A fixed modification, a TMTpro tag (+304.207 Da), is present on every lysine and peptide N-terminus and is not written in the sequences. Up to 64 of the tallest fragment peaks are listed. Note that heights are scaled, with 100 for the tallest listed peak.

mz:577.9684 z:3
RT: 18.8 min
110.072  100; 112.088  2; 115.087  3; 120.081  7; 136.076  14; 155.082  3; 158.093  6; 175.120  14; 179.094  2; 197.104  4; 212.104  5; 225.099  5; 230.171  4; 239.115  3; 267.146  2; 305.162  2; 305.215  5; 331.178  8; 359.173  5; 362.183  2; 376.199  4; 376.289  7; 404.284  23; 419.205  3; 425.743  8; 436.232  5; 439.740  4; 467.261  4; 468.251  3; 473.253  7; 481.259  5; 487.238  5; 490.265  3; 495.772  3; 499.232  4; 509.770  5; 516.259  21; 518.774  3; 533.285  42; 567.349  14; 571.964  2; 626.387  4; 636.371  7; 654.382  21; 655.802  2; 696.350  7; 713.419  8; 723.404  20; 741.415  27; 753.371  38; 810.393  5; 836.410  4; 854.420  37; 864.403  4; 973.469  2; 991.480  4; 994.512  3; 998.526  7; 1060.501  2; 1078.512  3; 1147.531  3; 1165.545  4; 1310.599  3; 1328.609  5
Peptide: VYSSHTGYPGGFR
ID confidence: almost certain
Formula: C73[13C]7H115N19[15N]2O22
Error: +7.6 ppm
Explained intensity: 88%
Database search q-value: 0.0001
Source protein: Large ribosomal subunit protein uL13m (Mrpl13, Q9D1P0)
Ion assignments: 110.072 H immonium; 112.088 R-NH3 immonium; 120.081 F immonium; 136.076 Y immonium; 155.082 internal PG; 158.093 y1-NH3; 175.120 y1; 197.104 internal SH-CO; 212.104 internal PGG; 225.099 internal SH; 239.115 internal HT; 267.146 y5^2; 305.162 y2-NH3; 305.215 tag ion; 359.173 internal PGGF; 362.183 y3-NH3; 376.289 a1; 404.284 b1; 419.205 y4-NH3; 436.232 y4; 439.740 b5^2; 481.259 b6-H2O^2; 487.238 y9-H2O^2; 490.265 b6^2; 509.770 b7-H2O^2; 516.259 y5-NH3; 518.774 b7^2; 533.285 y5; 567.349 b2; 571.964 parent-H2O^3; 626.387 a3; 636.371 b3-H2O; 654.382 b3; 655.802 y12-H2O^2; 696.350 y6; 713.419 a4; 723.404 b4-H2O; 741.415 b4; 753.371 y7; 836.410 y8-H2O; 854.420 y8; 973.469 y9-H2O; 991.480 y9; 1060.501 y10-H2O; 1078.512 y10; 1147.531 y11-H2O; 1165.545 y11; 1310.599 y12-H2O; 1328.609 y12

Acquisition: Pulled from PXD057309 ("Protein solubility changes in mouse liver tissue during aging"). Material from Mus musculus was analysed. Liver fractions run on short gels, in-gel trypsin digestion, TMT 18-plex labelling, pooled, basic pH reverse-phase offline fractionation, nano C18 acidic LC-MS/MS (90 min) in data-dependent HCD mode. Sample details: run type: fraction series; material: liver; fraction: 48. The protease here was trypsin. Mass spectrometer Orbitrap Exploris 480, fragmentation HCD.